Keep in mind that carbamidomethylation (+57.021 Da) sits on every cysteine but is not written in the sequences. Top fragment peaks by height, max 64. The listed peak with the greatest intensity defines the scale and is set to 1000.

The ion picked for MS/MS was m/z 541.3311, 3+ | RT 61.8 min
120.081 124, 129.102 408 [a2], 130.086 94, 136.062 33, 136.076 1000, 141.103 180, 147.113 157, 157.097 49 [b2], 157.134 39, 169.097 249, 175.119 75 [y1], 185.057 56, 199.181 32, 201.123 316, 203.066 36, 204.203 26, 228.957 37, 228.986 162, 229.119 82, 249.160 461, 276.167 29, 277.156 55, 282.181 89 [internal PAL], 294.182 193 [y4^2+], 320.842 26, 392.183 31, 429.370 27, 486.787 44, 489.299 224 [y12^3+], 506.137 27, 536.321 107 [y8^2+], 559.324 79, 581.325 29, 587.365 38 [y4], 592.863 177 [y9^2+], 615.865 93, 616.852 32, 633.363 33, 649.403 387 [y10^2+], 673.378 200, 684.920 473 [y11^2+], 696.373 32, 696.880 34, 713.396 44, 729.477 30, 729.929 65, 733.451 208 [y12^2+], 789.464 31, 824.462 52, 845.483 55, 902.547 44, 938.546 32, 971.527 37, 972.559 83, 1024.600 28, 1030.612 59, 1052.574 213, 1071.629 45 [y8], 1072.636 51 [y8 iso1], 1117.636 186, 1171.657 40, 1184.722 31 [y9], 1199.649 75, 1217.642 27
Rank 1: GVPALLINEKWLIR - secure
Elemental formula: C77H128N20O18
Theoretical neutral mass: 1620.9715 Da
Mass error: -0.0 ppm
Share of listed intensity explained: 34%
Cleavages seen: 7 of 13
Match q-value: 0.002
Observed mass: 1620.971 Da

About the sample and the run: Sample details: organism: Metallosphaera javensis and Candidatus Micrarchaeota ARM-1; material: whole cells; treatment: co-culture with symbiont ARM-1. Proteins were cut into peptides with trypsin. MS2 spectra: HCD, acquired on Orbitrap Exploris 480.